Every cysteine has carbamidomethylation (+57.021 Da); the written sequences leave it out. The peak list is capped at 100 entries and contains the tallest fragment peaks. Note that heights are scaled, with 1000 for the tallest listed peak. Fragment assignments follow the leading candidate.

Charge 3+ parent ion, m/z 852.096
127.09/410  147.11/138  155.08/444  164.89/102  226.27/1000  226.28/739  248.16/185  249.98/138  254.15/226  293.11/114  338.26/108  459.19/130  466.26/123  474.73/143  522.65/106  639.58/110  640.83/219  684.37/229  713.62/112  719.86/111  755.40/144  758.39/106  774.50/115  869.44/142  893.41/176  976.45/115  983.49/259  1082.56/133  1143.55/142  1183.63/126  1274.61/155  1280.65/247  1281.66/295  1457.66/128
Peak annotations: 147.11 y1 +K, 248.16 y2 +T, 466.26 y4 +FA, 684.37 y6 +FA, 755.40 y7 +A, 869.44 y8 +N, 983.49 y9 +N, 1082.56 y10 +V, 1280.65 y12 +PT, 640.83 y12++, 155.08 b2 +GP, 254.15 b3 +V, 976.45 b9, 1274.61 b12 +LAN, 1143.55 b11-NH3, 127.09 a2, 1281.66 y12 isotope
Top candidate: GPVQNLDDHLANPTVNNAFAFATK - 0.99
Modified residues: none; Explained intensity: 50%; Bond coverage: 12 of 23

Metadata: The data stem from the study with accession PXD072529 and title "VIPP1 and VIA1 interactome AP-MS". Species in the dataset: Synechocystis sp. PCC 6803 and Chlamydomonas reinhardtii. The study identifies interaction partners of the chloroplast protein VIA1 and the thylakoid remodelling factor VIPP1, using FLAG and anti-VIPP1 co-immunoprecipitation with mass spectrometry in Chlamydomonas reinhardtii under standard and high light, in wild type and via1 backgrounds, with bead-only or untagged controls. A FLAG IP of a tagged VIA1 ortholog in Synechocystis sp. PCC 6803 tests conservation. Recorded for this sample: extract: co-immunoprecipitation eluate, in-gel trypsin digest. Protease used: trypsin. Fragmentation was carried out by HCD.